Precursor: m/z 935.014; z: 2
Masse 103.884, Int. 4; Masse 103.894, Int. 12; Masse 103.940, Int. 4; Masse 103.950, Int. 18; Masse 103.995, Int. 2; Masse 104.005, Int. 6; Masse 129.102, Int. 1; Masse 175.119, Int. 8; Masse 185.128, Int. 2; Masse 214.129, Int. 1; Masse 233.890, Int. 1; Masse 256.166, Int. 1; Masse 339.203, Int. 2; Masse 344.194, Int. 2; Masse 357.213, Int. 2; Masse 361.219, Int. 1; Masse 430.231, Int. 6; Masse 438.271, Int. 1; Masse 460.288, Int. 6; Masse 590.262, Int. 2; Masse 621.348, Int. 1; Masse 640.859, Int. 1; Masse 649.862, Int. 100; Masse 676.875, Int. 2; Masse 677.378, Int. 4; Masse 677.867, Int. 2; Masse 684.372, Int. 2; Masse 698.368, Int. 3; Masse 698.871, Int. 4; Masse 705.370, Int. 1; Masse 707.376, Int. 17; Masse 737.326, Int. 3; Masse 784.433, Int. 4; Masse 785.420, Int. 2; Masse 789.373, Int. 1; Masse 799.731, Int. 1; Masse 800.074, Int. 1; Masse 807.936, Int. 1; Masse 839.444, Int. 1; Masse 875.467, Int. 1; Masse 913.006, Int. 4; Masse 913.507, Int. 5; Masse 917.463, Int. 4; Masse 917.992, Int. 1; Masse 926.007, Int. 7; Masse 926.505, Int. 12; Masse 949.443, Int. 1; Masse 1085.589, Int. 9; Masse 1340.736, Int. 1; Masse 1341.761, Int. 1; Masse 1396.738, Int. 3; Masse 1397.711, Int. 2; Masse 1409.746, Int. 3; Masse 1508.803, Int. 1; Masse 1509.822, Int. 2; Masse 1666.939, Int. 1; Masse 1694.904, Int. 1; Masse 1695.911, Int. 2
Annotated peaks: 175.119 y1 +R, 361.219 y3 +SV, 460.288 y4 +V, 875.467 y8, 1085.589 y10 +PI, 621.348 y11^2+ +R, 649.862 y12^2+ +G, 707.376 y13^2+ +N[Deamidated], 185.128 b2 +IA, 256.166 b3 +A, 357.213 b4 +T, 784.433 b8, 640.859 b13^2+, 1409.746 b14 +E, 705.370 b14^2+, 1508.803 b15 +V, 1694.904 b17 +SV, 344.194 y3-NH3, 698.368 y13-H2O^2+, 698.871 y13-NH3^2+, 339.203 b4-H2O, 438.271 b5-H2O, 839.444 b17-NH3^2+, 926.007 prec-H2O^2+, 926.505 prec-NH3^2+, 214.129 int GR, 1695.911 b17 M+1
Ranking:
#1 IAATVN[Deamidated]GRPITANEVSVR: almost certain
PTMs: deamidation on N6 | Formula: C79H137N25O27 | Monoisotopic mass: 1868.0116 Da | Share of listed intensity explained: 66% | Protein match: PpiC-type peptidyl-prolyl cis-trans isomerase (Amuc_0289, B2UMS5) | Protein positions: 85-102 | Stretches of unproven order: I1-A2, P9-I10, T11-N13, S16-V17

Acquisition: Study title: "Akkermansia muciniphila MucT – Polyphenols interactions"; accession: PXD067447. Organism: Akkermansia muciniphila ATCC BAA-835. The sample: strain: MucT (ATCC BAA-835); material: cells; medium: basal medium; treatment: vehicle control; time: 21 h. Digestion: trypsin. Acquisition details: instrument Orbitrap Exploris 480, fragmentation HCD.